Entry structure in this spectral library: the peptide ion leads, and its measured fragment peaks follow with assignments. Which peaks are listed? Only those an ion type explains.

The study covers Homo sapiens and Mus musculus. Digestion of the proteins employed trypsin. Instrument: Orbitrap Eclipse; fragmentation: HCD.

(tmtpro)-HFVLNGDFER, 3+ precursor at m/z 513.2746
120.081 747 immonium F
158.092 30 y1-NH3
172.072 34 int. NG
175.119 155 y1
219.149 53 int. FV-CO
221.640 222 b1++
226.119 14 y3++
228.134 15 int. LN
235.108 20 int. DF-CO
247.144 10 int. FV
249.124 28 int. FE-CO
263.103 14 int. DF
277.119 36 int. FE
287.099 46 int. NGD
287.135 28 y2-NH3
295.175 152 b2++
304.162 22 y2
305.215 93 intact tag
320.124 11 int. GDF
344.709 28 b3++
414.279 223 a1
434.204 31 y3-NH3
442.274 999 b1
451.230 231 y3
549.231 13 y4-NH3
561.347 64 a2
566.258 20 y4
589.342 194 b2
606.253 13 y5-NH3
623.279 110 y5
660.416 14 a3
688.411 36 b3
720.295 79 y6-NH3
737.322 223 y6
833.379 36 y7-NH3
850.405 250 y7
932.447 13 y8-NH3
949.474 65 y8
1096.542 23 y9
Confidence: secure

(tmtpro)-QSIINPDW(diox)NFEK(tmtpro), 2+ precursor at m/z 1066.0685
120.081 45 immonium F
212.103 49 int. NP
213.087 52 int. PD
305.214 391 intact tag
333.119 50 int. W(diox)N
405.278 185 a1
431.156 110 int. PDW(diox)
433.273 716 b1
451.320 310 y1
492.310 190 a2
502.295 185 b2-H2O
520.305 999 b2
545.199 134 int. NPDW(diox)
562.352 49 y2-H2O
580.362 155 y2
605.394 363 a3
615.379 159 b3-H2O
633.389 536 b3
692.267 49 int. PDW(diox)NF
718.478 61 a4
727.430 81 y3
746.472 228 b4
832.519 42 a5
841.473 53 y4
860.515 194 b5
1059.544 37 y5
1271.620 109 y7
Confidence: probable

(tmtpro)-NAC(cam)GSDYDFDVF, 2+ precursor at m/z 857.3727
120.081 654 immonium F
136.075 999 immonium Y
166.086 89 y1
203.066 56 int. SD
235.107 426 int. DF-CO
242.077 136 int. GSD-H2O
251.102 316 int. DY-CO
260.087 52 int. GSD
263.102 267 int. DF
279.097 291 int. DY
305.214 274 intact tag
378.130 95 int. DFD
391.263 83 a1
394.124 91 int. DYD
419.258 768 b1
420.119 64 int. C(cam)GSD
462.299 205 a2
490.295 696 b2
622.330 207 a3
650.325 429 b3
707.347 277 b4
766.385 66 a5
776.366 48 b5-H2O
794.378 187 b5
891.393 74 b6-H2O
892.384 94 b6-NH3
909.405 907 b6
1187.496 181 b8
1188.499 255 b8 M+1
Confidence: secure

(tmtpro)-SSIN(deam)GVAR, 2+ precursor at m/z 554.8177
157.097 15 int. GV
157.108 12 y1-H2O
158.092 68 y1-NH3
175.119 257 y1
228.134 19 int. GVA
229.130 110 y2-NH3
246.156 33 y2
272.124 26 int. N(deam)GV
305.215 28 intact tag
328.198 11 y3-NH3
343.161 19 int. N(deam)GVA
345.224 15 y3
364.252 11 a1
384.236 12 y4-H2O
385.220 48 y4-NH3
392.247 43 b1
402.246 999 y4
451.284 16 a2
461.268 21 b2-H2O
479.279 84 b2
500.247 68 y5-NH3
517.273 264 y5
545.813 11 parent-H2O++
564.368 32 a3
574.352 15 b3-H2O
592.363 61 b3
630.357 15 y6
707.390 126 b4
717.389 20 y7
736.417 16 a5
764.411 126 b5
835.485 24 a6
863.478 36 b6
Confidence: secure

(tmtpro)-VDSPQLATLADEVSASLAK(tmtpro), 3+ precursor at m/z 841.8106
185.128 62 int. LA
187.144 65 int. TL-CO
215.139 56 int. TL
226.118 183 int. PQ
245.077 82 int. DE
300.155 59 int. LAD
305.214 173 intact tag
376.288 52 a1
401.203 55 int. TLAD
404.283 167 b1
451.320 561 y1
519.310 260 b2
522.357 620 y2
588.331 101 b3-H2O
606.343 669 b3
635.441 143 y3
722.473 228 y4
793.510 99 y5
803.458 74 a5
831.452 999 b5
880.541 155 y6
916.542 68 a6
944.536 273 b6
1015.573 240 b7
1098.610 191 b8-H2O
1116.620 103 b8
Confidence: secure